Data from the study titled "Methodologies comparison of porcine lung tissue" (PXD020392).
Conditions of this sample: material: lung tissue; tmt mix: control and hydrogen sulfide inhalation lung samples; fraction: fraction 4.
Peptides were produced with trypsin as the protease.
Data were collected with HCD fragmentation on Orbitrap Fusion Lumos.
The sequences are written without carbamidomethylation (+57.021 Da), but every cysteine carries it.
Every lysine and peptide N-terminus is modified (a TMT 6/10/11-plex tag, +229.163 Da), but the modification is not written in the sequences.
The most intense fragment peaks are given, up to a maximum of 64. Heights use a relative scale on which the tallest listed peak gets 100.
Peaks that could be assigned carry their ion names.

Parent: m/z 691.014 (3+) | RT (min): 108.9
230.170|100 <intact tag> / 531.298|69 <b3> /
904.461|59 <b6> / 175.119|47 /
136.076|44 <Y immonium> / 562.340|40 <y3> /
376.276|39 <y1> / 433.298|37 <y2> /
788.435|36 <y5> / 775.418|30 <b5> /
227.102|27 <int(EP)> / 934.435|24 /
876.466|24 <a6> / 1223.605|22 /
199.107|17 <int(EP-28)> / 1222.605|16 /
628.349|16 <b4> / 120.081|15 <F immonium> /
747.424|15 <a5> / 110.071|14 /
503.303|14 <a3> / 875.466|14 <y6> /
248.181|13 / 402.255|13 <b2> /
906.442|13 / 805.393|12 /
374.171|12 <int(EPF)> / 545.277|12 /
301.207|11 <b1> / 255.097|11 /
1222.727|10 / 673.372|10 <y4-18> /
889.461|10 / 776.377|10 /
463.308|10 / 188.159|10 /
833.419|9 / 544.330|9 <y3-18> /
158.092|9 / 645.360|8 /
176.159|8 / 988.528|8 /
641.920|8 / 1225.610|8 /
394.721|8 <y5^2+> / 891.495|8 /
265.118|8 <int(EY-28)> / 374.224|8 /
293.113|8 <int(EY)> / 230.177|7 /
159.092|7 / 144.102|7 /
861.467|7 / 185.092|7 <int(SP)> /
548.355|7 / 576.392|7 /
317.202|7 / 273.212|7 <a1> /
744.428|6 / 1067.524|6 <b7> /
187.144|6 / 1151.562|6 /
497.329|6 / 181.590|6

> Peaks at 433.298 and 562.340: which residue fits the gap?
Gap of 129.042 observed, consistent with residue mass 129.043 for glutamate (E).

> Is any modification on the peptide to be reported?
No.

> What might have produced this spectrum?
ATEPFEYESPEEGK, probability 0.99

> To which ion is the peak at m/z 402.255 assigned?
The signal at m/z 402.255 corresponds to b2, namely the first 2 residues (AT), charge 1+.